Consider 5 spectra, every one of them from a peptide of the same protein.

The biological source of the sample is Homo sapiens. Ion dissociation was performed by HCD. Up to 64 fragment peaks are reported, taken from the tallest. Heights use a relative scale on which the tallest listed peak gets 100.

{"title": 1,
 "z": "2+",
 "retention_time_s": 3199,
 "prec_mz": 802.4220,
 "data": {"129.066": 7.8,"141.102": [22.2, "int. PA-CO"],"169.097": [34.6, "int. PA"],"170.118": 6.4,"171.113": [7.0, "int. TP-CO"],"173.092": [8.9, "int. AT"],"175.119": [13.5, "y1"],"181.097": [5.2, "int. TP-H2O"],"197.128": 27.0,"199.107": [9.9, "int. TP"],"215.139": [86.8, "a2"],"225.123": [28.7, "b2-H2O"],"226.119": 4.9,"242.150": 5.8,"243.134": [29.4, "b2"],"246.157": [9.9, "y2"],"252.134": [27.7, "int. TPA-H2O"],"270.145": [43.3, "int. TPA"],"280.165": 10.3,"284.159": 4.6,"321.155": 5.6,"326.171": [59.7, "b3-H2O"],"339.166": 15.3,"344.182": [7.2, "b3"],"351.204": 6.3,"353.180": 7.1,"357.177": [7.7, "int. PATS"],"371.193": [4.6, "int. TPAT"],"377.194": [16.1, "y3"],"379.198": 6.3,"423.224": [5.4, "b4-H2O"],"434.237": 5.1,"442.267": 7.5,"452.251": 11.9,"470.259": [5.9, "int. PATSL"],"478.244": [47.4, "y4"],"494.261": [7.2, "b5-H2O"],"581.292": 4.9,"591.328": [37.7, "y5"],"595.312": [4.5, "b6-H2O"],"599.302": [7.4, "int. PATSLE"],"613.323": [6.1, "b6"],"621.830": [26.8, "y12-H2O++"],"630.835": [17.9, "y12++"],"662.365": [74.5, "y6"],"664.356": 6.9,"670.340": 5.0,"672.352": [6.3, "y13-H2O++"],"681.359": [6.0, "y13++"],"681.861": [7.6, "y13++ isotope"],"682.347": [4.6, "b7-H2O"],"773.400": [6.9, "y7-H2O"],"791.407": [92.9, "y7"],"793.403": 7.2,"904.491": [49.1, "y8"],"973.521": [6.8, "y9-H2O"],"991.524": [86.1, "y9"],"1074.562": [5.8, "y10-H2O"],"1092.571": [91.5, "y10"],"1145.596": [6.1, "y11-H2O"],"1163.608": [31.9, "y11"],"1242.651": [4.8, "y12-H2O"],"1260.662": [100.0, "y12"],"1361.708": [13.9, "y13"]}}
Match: EITPATSLEALTMAR - 0.99

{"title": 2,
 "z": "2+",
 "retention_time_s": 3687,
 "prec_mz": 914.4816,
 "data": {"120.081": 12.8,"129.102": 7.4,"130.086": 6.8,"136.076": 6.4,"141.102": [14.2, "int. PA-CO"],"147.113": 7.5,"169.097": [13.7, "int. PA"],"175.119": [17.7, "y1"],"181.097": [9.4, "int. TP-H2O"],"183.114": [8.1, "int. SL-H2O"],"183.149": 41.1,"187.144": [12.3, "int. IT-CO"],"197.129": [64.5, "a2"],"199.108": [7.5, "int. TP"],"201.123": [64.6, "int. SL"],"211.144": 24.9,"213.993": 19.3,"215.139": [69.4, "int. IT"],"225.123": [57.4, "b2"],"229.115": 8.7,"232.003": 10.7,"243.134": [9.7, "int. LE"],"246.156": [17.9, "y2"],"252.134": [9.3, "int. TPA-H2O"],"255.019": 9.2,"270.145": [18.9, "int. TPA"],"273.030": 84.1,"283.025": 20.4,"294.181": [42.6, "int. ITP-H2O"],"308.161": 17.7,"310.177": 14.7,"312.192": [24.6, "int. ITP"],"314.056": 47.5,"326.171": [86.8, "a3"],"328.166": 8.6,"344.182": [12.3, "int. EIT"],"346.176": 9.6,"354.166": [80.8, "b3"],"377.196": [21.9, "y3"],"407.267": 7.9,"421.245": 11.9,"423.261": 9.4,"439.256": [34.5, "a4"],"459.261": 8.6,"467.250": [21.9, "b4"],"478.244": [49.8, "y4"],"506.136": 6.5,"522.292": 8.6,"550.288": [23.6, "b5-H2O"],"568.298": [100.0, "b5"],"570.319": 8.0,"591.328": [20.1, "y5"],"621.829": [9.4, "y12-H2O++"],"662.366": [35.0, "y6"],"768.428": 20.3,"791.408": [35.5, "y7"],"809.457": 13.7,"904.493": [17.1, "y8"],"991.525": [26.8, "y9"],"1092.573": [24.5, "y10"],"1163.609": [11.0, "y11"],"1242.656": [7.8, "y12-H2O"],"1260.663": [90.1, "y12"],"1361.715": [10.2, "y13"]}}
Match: (pyro)-QLEITPATSLEALTMAR - 0.99

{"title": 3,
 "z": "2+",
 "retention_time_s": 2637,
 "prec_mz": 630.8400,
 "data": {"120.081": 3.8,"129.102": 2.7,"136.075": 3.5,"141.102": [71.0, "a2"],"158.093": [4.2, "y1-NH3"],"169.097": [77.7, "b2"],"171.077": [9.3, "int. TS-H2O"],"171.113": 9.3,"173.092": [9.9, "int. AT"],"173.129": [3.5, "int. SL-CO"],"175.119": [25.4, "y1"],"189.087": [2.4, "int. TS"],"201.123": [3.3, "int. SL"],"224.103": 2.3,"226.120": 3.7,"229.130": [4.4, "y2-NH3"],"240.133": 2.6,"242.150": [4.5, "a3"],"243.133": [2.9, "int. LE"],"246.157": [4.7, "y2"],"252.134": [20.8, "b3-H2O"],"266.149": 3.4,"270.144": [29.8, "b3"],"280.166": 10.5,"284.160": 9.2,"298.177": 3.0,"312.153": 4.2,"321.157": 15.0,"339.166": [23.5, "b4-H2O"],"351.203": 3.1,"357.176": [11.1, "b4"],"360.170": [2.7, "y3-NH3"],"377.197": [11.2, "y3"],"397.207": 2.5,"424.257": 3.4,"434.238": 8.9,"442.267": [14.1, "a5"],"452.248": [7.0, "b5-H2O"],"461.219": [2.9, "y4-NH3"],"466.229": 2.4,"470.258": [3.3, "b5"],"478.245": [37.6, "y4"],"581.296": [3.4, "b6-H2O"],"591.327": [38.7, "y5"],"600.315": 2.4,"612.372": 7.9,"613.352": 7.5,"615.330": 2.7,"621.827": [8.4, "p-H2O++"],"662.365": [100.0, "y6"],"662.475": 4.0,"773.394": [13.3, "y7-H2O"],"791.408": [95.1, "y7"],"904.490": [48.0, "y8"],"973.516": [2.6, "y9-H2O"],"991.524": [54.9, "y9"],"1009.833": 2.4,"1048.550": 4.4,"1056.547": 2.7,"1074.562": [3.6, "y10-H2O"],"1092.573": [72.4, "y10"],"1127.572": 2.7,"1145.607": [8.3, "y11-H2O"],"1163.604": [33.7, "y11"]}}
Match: PATSLEALTMAR - 0.90

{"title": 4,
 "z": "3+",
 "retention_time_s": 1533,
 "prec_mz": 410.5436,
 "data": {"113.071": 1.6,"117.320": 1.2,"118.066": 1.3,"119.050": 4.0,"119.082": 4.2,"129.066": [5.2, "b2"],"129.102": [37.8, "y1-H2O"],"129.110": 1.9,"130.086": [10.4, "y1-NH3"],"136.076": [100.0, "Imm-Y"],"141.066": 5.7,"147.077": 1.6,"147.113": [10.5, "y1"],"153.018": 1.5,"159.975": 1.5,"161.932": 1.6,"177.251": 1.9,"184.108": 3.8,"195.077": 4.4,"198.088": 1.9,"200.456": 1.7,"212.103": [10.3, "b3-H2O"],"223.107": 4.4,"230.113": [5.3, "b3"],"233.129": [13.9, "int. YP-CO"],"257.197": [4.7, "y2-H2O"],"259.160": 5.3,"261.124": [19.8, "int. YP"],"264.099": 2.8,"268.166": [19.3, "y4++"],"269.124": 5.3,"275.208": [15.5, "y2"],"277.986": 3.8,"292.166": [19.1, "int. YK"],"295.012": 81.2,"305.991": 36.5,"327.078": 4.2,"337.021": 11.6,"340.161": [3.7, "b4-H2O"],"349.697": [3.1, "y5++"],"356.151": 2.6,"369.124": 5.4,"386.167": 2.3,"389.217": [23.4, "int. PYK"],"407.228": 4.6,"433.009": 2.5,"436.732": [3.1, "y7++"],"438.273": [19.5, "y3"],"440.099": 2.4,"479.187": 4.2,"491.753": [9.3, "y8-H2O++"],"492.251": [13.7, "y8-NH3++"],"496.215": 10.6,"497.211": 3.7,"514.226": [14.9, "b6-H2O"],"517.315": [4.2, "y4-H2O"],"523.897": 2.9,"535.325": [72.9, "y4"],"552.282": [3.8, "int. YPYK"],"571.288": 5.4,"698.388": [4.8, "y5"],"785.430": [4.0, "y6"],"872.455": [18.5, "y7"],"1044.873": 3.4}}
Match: AGTQSSYPYKK - 0.99

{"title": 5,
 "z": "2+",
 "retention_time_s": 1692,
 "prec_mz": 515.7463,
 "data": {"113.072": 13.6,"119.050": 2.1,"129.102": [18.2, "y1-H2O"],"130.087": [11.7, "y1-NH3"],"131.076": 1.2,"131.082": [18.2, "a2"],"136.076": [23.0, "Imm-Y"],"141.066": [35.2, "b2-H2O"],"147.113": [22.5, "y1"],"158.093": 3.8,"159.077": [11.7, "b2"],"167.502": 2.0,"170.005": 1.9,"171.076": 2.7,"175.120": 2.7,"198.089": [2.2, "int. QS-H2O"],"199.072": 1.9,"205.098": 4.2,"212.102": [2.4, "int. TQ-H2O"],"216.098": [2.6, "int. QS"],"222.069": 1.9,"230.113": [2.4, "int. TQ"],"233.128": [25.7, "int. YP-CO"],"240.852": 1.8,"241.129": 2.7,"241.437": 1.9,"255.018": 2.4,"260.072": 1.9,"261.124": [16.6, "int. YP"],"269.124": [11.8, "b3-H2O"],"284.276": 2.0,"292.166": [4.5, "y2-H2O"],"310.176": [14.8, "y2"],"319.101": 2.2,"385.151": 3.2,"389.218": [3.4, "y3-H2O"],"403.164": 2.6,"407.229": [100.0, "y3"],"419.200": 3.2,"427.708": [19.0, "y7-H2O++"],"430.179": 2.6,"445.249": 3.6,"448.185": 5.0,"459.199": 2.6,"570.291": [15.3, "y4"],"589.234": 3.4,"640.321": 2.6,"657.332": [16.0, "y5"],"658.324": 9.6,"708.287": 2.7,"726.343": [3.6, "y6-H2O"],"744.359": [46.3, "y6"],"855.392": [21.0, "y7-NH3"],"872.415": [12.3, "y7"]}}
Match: GTQSSYPYK - 0.99

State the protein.
Ribokinase (RBKS, Q9H477).

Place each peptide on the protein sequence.
QLEITPATSLEALTMAR (152-168), EITPATSLEALTMAR (154-168), PATSLEALTMAR (157-168), AGTQSSYPYKK (305-315), GTQSSYPYK (306-314).

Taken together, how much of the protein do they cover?
Covered: 28 of 322 residues = 9%.